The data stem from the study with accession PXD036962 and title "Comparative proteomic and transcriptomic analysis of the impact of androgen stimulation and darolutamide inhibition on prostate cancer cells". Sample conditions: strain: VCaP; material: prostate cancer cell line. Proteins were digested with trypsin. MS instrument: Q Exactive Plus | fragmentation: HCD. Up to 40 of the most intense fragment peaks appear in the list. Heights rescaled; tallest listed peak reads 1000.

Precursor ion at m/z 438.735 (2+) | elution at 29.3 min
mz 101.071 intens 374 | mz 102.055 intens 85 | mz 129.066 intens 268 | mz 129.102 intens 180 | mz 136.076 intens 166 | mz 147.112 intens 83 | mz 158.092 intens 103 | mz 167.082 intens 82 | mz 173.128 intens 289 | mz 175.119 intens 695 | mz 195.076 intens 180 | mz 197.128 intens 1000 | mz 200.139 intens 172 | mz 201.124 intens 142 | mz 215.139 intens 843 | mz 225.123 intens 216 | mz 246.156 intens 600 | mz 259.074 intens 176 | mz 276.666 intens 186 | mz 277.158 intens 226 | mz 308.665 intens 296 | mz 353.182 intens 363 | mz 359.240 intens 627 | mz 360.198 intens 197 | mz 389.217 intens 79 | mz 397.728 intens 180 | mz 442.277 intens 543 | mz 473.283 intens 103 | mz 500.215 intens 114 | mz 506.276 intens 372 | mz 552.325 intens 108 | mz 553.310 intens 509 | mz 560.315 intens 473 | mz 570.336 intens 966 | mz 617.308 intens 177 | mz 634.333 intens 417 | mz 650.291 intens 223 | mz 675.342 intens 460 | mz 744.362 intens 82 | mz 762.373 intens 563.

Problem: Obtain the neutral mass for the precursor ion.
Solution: In daltons, 875.455, from (m/z − 1.00728) × 2.

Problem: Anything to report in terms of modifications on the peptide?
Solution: Yes, modified as follows: oxidation on M4.

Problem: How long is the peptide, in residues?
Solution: Its length is 7 residues.

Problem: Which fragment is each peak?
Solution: {"175.119": "y(1)", "246.156": "y(2)", "359.240": "y(3)", "506.276": "y(4)", "634.333": "y(5)", "158.092": "y(1)-17", "442.277": "y(4)-64", "570.336": "y(5)-64", "617.308": "y(5)-17", "225.123": "b(2)-18", "353.182": "b(3)-18", "500.215": "b(4)-18", "102.055": "a(1)", "215.139": "a(2)", "101.071": "imm. Q"}

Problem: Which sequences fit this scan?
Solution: EIQM(ox)LAR
Conf.: good
Alternatives: none close

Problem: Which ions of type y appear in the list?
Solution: y1, y2, y3, y4 and y5.

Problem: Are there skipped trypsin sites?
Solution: No.

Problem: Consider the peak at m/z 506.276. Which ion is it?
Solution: Peak m/z 506.276 -> y(4): the last 4 residues (MLAR), charge 1+.